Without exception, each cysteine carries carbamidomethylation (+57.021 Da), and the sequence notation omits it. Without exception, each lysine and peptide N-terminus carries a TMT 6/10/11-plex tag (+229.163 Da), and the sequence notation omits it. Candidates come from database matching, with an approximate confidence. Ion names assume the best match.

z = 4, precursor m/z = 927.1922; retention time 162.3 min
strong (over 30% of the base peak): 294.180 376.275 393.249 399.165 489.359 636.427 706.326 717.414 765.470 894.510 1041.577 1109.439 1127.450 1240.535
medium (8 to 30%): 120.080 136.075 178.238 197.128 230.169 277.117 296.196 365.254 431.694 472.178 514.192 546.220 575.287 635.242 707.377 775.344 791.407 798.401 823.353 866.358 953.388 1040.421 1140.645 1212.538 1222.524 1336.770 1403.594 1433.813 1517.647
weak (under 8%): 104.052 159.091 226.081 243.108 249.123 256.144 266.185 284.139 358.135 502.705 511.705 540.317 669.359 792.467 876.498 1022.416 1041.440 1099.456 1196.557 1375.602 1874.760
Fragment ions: 376.275 (y1), 489.359 (y2), 636.427 (y3), 765.470 (y4), 894.510 (y5), 1041.577 (y6), 1140.645 (y7), 1336.770 (y9), 1433.813 (y10), 717.414 (y10^2), 575.287 (b3), 706.326 (b4), 866.358 (b5), 953.388 (b6), 1040.421 (b7), 1127.450 (b8), 1240.535 (b9), 1403.594 (b10), 1517.647 (b11), 1874.760 (b14), 876.498 (y5-H2O), 1022.416 (b7-H2O), 1109.439 (b8-H2O), 1222.524 (b9-H2O), 1099.456 (a8), 1212.538 (a9), 1375.602 (a10), 197.128 (internal-PV), 243.108 (internal-NQ), 249.123 (internal-FE-CO), 256.144 (internal-PW-CO), 277.117 (internal-FE), 284.139 (internal-PW), 294.180 (internal-PPV), 296.196 (internal-PVV), 358.135 (internal-QND), 393.249 (internal-PPVV), 399.165 (internal-DPW), 472.178 (internal-NQND), 514.192 (internal-DPWD), 540.317 (internal-PPVVF), 669.359 (internal-PPVVFE), 104.052 (immonium M), 120.080 (immonium F), 136.075 (immonium Y), 159.091 (immonium W), 230.169 (intact tag)
Match: ESEMCSSSIYNQNDPWDPPVVFEEFLK
Reliability: high, 99%
Modified residues: only the fixed ones
Precursor mass error: -0.6 ppm
Protein's organism: Felis catus
Observed mass: 3704.740 Da
Order not fixed by the main ion series: E1-E3, Q12-D14, P15-D17, P19-V20

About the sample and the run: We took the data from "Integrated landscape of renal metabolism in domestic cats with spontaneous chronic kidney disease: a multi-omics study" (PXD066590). In terms of species, the sample is from Felis catus. Recorded for this sample: material: kidney cortex. Digestion was done with trypsin. Instrument of acquisition: Orbitrap Fusion Lumos.